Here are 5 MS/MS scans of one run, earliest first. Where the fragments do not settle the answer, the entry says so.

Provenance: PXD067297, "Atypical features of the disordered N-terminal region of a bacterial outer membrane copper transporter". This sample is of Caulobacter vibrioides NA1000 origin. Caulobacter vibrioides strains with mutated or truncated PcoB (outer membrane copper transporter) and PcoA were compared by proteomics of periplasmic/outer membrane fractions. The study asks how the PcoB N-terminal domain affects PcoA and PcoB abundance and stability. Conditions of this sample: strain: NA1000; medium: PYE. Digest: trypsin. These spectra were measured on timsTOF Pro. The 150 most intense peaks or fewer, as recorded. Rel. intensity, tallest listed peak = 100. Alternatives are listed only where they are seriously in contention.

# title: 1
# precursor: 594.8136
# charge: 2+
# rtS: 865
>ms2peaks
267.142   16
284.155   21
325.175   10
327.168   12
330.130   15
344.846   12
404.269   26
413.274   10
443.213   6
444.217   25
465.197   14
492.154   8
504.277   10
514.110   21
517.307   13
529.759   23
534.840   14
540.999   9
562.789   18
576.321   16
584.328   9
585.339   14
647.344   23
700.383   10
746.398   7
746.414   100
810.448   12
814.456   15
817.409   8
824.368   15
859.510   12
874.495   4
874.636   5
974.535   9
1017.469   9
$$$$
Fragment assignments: 330.130 = b3, 404.269 = y3, 443.213 = b4, 647.344 = y5, 746.414 = y6, 859.510 = y7, 974.535 = y8
Hits:
* VDDIVENTKR: 0.99
Molecular formula: C49H85N15O19
Mass error: -1.7 ppm
Source protein: DUF883 domain-containing protein (CCNA_03579, A0A0H3CDR1)
Protein positions: 16-25
Specificity: one end was not made by the enzyme

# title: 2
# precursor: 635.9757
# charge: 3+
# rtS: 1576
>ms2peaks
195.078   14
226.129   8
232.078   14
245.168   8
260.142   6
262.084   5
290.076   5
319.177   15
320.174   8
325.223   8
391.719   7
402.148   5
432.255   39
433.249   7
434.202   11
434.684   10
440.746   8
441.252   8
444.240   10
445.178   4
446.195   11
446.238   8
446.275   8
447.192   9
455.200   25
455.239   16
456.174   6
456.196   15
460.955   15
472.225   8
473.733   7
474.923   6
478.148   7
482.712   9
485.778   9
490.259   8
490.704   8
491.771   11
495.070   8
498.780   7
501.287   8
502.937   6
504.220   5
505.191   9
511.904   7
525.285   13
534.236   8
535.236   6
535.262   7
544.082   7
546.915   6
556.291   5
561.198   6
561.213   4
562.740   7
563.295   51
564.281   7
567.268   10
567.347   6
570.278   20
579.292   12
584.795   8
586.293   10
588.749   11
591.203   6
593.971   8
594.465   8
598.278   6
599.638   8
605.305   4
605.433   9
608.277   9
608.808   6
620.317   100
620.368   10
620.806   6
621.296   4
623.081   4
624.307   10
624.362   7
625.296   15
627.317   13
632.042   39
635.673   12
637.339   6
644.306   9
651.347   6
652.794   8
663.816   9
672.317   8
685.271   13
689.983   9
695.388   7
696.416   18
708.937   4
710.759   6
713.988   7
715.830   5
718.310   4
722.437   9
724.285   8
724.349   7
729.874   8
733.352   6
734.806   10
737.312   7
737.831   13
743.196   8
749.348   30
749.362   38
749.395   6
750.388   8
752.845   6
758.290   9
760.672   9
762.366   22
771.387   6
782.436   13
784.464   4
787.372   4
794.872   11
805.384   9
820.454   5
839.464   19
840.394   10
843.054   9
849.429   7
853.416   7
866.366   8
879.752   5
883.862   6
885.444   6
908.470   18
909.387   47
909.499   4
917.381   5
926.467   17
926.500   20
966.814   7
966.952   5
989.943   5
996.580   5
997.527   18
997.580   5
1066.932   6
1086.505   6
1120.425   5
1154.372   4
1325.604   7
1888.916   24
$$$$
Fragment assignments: 319.177 = y3, 325.223 = b3, 391.719 = b8 2+, 432.255 = y4, 446.195 = y8-H2O 2+, 455.200 = y8 2+, 455.239 = b10-NH3 2+, 490.259 = b11-H2O 2+, 534.236 = y10 2+, 562.740 = y11 2+, 563.295 = y5, 567.347 = b5, 570.278 = b12-H2O 2+, 579.292 = b12 2+, 620.317 = y6, 624.362 = b6, 663.816 = b14-NH3 2+, 672.317 = b14 2+, 734.806 = y15 2+, 737.831 = b15 2+, 749.362 = y7, 782.436 = b8, 839.464 = b9, 908.470 = b10-H2O, 909.387 = y8, 926.500 = b10, 997.527 = b11, 1325.604 = b14-H2O
Hits:
* KPVLEGASGSAC[Carbamidomethyl]EGMLSGR: 0.99
Molecular formula: C77H132N24O28S2
Mass error: -1.7 ppm
Source protein: GT1 family glyscosyl transferase (CCNA_01055, A0A0H3C5D1)
Protein positions: 296-314

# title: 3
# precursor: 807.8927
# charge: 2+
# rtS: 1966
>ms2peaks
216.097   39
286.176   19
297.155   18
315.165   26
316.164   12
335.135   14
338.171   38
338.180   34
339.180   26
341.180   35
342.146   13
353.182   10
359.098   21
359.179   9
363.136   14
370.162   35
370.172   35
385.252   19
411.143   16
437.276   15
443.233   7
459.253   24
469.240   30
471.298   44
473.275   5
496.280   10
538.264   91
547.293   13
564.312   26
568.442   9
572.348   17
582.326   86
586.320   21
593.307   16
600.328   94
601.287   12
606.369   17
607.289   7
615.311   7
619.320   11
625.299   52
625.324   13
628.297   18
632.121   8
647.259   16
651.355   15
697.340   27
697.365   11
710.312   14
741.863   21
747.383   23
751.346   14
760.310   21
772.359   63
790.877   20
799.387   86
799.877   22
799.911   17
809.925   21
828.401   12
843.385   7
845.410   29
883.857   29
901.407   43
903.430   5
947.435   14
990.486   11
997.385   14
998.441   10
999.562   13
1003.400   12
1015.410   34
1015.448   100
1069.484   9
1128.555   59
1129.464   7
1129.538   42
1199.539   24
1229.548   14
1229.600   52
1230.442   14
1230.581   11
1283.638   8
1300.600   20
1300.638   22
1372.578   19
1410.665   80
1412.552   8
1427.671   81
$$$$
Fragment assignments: 216.097 = int. SQ, 286.176 = int. ATL, 297.155 = b3-H2O, 315.165 = b3, 338.180 = y2, 469.240 = b5-H2O, 538.264 = y4, 582.326 = b6-H2O, 600.328 = b6, 607.289 = y5-H2O, 625.299 = y5, 697.340 = b7-NH3, 772.359 = y6, 799.387 = parent-NH3 2+, 901.407 = y7, 990.486 = b9, 998.441 = y8-NH3, 1015.448 = y8, 1229.600 = y10, 1300.600 = y11, 1410.665 = y12-H2O
Hits:
* VSQATLNQ[Deamidated]FSAEYR: 0.95
Molecular formula: C70H107N19O25
Mass error: +1.4 ppm
Source protein: TonB-dependent receptor (CCNA_00210, A0A0H3C4Q2)
Protein positions: 459-472

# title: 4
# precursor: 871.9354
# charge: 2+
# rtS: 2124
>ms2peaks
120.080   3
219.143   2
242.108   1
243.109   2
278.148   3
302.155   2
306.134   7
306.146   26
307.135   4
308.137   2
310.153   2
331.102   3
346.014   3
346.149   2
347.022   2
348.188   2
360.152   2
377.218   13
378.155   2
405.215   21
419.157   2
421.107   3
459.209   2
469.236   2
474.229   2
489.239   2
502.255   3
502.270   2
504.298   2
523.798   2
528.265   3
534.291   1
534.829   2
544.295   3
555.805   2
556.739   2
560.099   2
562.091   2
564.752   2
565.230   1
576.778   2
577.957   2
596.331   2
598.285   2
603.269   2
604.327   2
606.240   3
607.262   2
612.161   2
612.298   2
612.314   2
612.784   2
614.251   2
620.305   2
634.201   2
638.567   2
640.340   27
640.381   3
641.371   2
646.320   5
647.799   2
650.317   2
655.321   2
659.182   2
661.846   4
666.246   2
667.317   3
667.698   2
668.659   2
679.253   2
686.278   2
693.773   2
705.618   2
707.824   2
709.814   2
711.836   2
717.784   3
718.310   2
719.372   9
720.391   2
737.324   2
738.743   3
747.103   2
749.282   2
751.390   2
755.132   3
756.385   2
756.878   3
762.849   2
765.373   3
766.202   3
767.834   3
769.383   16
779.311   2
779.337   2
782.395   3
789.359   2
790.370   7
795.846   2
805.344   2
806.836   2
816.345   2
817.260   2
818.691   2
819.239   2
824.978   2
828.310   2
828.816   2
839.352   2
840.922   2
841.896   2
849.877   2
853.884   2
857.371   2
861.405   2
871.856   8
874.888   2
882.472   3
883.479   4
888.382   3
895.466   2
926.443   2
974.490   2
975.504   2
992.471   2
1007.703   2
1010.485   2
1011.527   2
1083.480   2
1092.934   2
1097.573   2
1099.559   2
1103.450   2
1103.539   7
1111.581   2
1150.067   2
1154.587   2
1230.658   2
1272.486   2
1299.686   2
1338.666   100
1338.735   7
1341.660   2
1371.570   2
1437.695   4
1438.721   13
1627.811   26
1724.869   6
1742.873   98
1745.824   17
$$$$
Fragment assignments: 120.080 = Imm-F, 278.148 = a3, 306.146 = b3, 377.218 = a4, 405.215 = b4, 469.236 = y4-NH3, 502.270 = b5, 612.298 = y13-H2O 2+, 640.340 = y6, 646.320 = b7, 719.372 = y15 2+, 769.383 = y7, 790.370 = b9, 861.405 = b10, 882.472 = y8, 974.490 = b11, 1097.573 = y11, 1103.539 = b12, 1154.587 = y12, 1338.666 = y14, 1627.811 = b17, 1742.873 = parent
Hits:
* TGFVPSGSGAIEPGRVDP: 0.99
Molecular formula: C76H119N21O26
Mass error: -4.2 ppm
Source protein: TonB-dependent receptor (CCNA_02910, A0A0H3CBS1)
Protein positions: 241-258
Specificity: one end was not made by the enzyme

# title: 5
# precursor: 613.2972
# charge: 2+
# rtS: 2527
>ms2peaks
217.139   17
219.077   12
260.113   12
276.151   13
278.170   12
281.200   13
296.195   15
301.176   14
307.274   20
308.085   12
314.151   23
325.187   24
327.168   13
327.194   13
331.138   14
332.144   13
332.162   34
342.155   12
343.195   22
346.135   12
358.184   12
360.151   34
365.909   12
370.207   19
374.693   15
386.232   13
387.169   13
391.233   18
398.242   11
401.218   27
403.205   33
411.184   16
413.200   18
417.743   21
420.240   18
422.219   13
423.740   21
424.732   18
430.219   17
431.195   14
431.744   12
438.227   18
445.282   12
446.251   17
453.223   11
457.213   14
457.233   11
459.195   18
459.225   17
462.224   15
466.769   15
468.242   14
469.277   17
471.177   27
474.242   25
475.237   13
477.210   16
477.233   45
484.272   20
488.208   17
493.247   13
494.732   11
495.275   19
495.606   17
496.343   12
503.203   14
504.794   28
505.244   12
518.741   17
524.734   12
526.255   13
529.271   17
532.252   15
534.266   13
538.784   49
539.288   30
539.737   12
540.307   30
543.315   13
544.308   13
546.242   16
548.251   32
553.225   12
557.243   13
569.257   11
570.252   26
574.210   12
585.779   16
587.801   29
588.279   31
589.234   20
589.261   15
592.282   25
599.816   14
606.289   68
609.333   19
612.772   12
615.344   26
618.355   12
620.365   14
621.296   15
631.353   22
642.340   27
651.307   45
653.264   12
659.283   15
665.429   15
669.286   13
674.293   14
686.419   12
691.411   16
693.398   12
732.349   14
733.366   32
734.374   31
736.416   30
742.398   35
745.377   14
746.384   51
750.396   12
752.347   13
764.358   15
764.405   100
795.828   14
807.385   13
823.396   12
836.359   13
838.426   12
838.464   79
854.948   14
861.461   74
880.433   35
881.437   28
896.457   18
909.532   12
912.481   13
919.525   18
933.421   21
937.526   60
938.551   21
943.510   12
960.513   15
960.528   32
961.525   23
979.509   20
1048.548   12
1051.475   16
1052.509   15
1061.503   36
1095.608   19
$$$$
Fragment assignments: 219.077 = b2, 276.151 = y3, 314.151 = b3-H2O, 332.162 = b3, 403.205 = b4, 459.225 = y5-H2O, 474.242 = b5, 477.233 = y5, 621.296 = b6, 732.349 = b7-NH3, 752.347 = y7, 823.396 = y8, 933.421 = b9-NH3, 1051.475 = b10
Hits:
* MSLAAFQSNTGV: 0.75
* other: 0.25